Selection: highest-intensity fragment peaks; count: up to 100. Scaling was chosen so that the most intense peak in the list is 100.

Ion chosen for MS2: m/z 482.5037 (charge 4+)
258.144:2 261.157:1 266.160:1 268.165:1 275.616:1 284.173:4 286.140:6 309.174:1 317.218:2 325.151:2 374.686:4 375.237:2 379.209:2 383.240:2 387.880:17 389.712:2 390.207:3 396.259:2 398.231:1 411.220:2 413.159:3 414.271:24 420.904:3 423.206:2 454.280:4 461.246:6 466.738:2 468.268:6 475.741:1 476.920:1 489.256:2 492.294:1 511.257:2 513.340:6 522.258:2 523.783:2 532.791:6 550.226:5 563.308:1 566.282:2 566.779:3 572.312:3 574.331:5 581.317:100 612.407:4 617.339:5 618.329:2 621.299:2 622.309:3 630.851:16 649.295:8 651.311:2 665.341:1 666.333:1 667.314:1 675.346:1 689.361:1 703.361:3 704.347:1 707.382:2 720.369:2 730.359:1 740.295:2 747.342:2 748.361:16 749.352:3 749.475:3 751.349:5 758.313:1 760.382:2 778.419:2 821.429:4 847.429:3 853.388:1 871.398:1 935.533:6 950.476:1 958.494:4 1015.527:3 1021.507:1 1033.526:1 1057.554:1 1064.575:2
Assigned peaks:
- y2 +HK, 284.173
- y3 +V, 383.240
- y4 +A, 454.280
- y5 +Y, 617.339
- y5²⁺, 309.174
- y7 +GF, 821.429
- y7²⁺, 411.220
- y8 +E, 950.476
- y8²⁺, 475.741
- y9 +A, 1021.507
- y9²⁺, 511.257
- b3 +LQH, 379.209
- b4 +L, 492.294
- b6 +SQ, 707.382
- b7 +A, 778.419
- b7²⁺, 389.712
- b9²⁺ +QA, 489.256
- y2-H2O, 266.160
- y8-H2O²⁺, 466.738
- y10-H2O²⁺, 566.282
- y10-NH3²⁺, 566.779
- y12-NH3²⁺, 666.333
- b6-H2O, 689.361
Rank 1: LQHLSQAQAEGFYAVHK (confidence 0.90)
PTMs: none; Elemental formula: C87H131N25O25; Monoisotopic mass: 1925.9748 Da; Error: +5.6 ppm; Share of listed intensity explained: 13%; Backbone bonds with an ion: 11 of 16; From protein: Nucleoside diphosphate kinase (ndk, Q1D6I7); Residues: 39-55; Observed mass: 1925.986 Da
Probably co-isolated: GEVPEGEHVVPLGK/3 at m/z 482.92, with b3 286.140, y3 317.218, y4 414.271, y5 513.340, y6 612.407, y9 935.533, y10 1064.575

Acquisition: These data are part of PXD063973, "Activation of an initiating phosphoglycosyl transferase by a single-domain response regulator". The biological source of the sample is Myxococcus xanthus DK 1622. The sample: strain: DK1622 background; material: cells. For digestion, trypsin was used. Spectra from Orbitrap Exploris 480, fragmentation method HCD.